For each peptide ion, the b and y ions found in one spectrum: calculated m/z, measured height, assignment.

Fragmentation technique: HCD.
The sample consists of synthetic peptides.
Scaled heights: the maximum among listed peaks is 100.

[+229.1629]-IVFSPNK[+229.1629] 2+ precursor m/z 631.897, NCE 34
337.705=2 <y4²⁺>
343.254=100 <b1>
376.276=19 <y1>
442.323=71 <b2>
490.319=5 <y2>
587.371=80 <y3>
589.391=40 <b3>
674.403=48 <y4>
676.423=44 <b4>
821.472=47 <y5>
887.519=4 <b6>
920.540=49 <y6>

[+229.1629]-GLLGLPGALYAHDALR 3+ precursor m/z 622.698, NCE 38
175.119=23 <y1>
287.192=4 <b1>
288.203=2 <y2>
306.167=15 <y5²⁺>
341.685=8 <y6²⁺>
359.240=23 <y3>
400.276=15 <b2>
423.217=7 <y7²⁺>
474.267=18 <y4>
479.759=6 <y8²⁺>
513.360=15 <b3>
515.277=2 <y9²⁺>
570.381=100 <b4>
592.315=16 <y11²⁺>
611.326=24 <y5>
682.363=42 <y6>
683.465=81 <b5>
754.427=2 <b13²⁺>
837.540=15 <b7>
845.426=51 <y7>
908.577=23 <b8>
958.510=17 <y8>
1021.661=6 <b9>
1029.548=5 <y9>
1086.569=21 <y10>
1183.622=16 <y11>

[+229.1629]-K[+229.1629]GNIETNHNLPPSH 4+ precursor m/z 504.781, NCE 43
156.077=100 <y1>
219.111=1 <y4²⁺>
243.109=18 <y2>
294.218=4 <b1²⁺>
322.728=2 <b2²⁺>
340.162=31 <y3>
379.750=26 <b3²⁺>
401.204=1 <y7²⁺>
420.211=1 <y11³⁺>
436.292=19 <b4²⁺>
437.214=66 <y4>
451.594=8 <b8³⁺>
489.609=22 <b9³⁺>
500.813=61 <b5²⁺>
527.303=3 <b10³⁺>
550.298=3 <y5>
551.337=47 <b6²⁺>
587.428=2 <b1>
608.359=99 <b7²⁺>
676.888=7 <b8²⁺>
733.909=4 <b9²⁺>
758.492=4 <b3>
871.577=2 <b4>
1000.619=4 <b5>
1215.710=3 <b7>

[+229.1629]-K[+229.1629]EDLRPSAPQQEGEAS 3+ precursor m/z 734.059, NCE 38
106.050=26 <y1>
177.087=43 <y2>
294.218=3 <b1²⁺>
358.739=9 <b2²⁺>
416.252=73 <b3²⁺>
472.794=3 <b4²⁺>
550.845=16 <b5²⁺>
587.428=6 <b1>
642.887=9 <b7²⁺>
678.406=35 <b8²⁺>
716.471=5 <b2>
726.932=10 <b9²⁺>
790.962=100 <b10²⁺>
831.498=56 <b3>
854.991=41 <b11²⁺>
919.512=31 <b12²⁺>
948.023=32 <b13²⁺>
1012.544=32 <b14²⁺>
1100.683=3 <b5>
1369.671=3 <y13>

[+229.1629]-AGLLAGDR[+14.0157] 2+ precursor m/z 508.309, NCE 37
189.135=100 <y1>
301.207=19 <b1>
358.229=11 <b2>
361.183=5 <y3>
432.220=6 <y4>
471.313=30 <b3>
545.304=9 <y5>
584.397=30 <b4>
655.434=18 <b5>
658.388=6 <y6>
712.456=6 <b6>
715.410=21 <y7>
827.482=40 <b7>

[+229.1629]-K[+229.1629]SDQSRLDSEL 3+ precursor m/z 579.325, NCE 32
132.102=11 <y1>
294.218=9 <b1²⁺>
337.734=4 <b2²⁺>
395.247=100 <b3²⁺>
459.276=7 <b4²⁺>
502.792=3 <b5²⁺>
580.843=3 <b6²⁺>
637.385=1 <b7²⁺>
694.899=4 <b8²⁺>
738.415=3 <b9²⁺>
802.936=8 <b10²⁺>
819.421=3 <y7>
947.479=19 <y8>
1062.506=1 <y9>
1149.538=3 <y10>

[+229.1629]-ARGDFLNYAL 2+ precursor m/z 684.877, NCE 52
132.102=50 <y1>
203.139=20 <y2>
301.207=40 <b1>
388.716=40 <b5²⁺>
445.258=15 <b6²⁺>
457.308=20 <b2>
502.280=15 <b7²⁺>
514.330=15 <b3>
629.357=100 <b4>
776.425=20 <b5>
889.509=5 <b6>
1003.552=10 <b7>

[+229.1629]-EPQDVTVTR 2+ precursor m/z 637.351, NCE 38
175.119=42 <y1>
276.167=7 <y2>
359.213=100 <b1>
375.235=4 <y3>
456.266=2 <b2>
458.248=5 <y8²⁺>
476.283=5 <y4>
575.351=43 <y5>
584.324=6 <b3>
690.378=5 <y6>
699.351=33 <b4>
798.419=6 <b5>
818.437=2 <y7>
899.467=8 <b6>
915.489=36 <y8>
998.536=3 <b7>
1099.583=3 <b8>

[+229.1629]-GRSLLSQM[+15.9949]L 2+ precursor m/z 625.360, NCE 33
132.102=6 <y1>
279.137=41 <y2>
287.192=2 <b1>
322.208=5 <b4²⁺>
378.750=17 <b5²⁺>
407.196=4 <y3>
422.266=14 <b6²⁺>
443.293=6 <b2>
486.295=100 <b7²⁺>
494.228=5 <y4>
530.325=6 <b3>
559.813=84 <b8²⁺>
643.409=5 <b4>
756.493=9 <b5>
843.525=7 <b6>
971.584=14 <b7>

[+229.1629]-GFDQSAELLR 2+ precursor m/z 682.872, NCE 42
175.119=100 <y1>
287.192=19 <b1>
288.203=13 <y2>
401.287=27 <y3>
434.260=11 <b2>
530.330=3 <y4>
549.287=53 <b3>
601.367=4 <y5>
677.346=18 <b4>
688.399=5 <y6>
764.378=18 <b5>
816.457=27 <y7>
835.415=17 <b6>
931.484=4 <y8>
964.457=27 <b7>
1077.541=4 <b8>
1078.553=4 <y9>

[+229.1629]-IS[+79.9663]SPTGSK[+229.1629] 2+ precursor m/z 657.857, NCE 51
343.254=100 <b1>
376.276=88 <y1>
463.308=44 <y2>
520.329=64 <y3>
621.377=24 <y4>
718.430=48 <y5>
805.462=8 <y6>

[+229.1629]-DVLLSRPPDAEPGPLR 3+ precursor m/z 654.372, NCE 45
175.119=83 <y1>
288.203=3 <y2>
345.197=97 <b1>
385.256=6 <y3>
442.277=6 <y4>
444.266=70 <b2>
457.287=10 <b6²⁺>
476.248=2 <y9²⁺>
505.813=1 <b7²⁺>
524.775=3 <y10²⁺>
539.330=100 <y5>
557.350=73 <b3>
611.853=32 <b9²⁺>
647.372=7 <b10²⁺>
668.373=5 <y6>
670.434=24 <b4>
702.883=1 <y13²⁺>
711.893=11 <b11²⁺>
739.410=37 <y7>
757.466=10 <b5>
760.420=4 <b12²⁺>
788.930=7 <b13²⁺>
808.960=2 <y15²⁺>
854.437=7 <y8>
913.567=2 <b6>
951.489=11 <y9>
1048.542=16 <y10>
1422.779=1 <b11>

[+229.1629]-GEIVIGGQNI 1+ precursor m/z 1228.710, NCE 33
246.145=1 <y2>
287.192=3 <b1>
416.234=34 <b2>
529.318=59 <b3>
601.330=2 <y6>
628.387=100 <b4>
700.399=1 <y7>
741.471=55 <b5>
798.492=19 <b6>
855.514=13 <b7>
983.572=13 <b8>
1097.615=9 <b9>

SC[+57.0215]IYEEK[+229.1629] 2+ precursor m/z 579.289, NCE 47
248.070=100 <b2>
361.154=5 <b3>
376.276=47 <y1>
505.318=36 <y2>
634.361=32 <y3>
797.424=24 <y4>
910.508=4 <y5>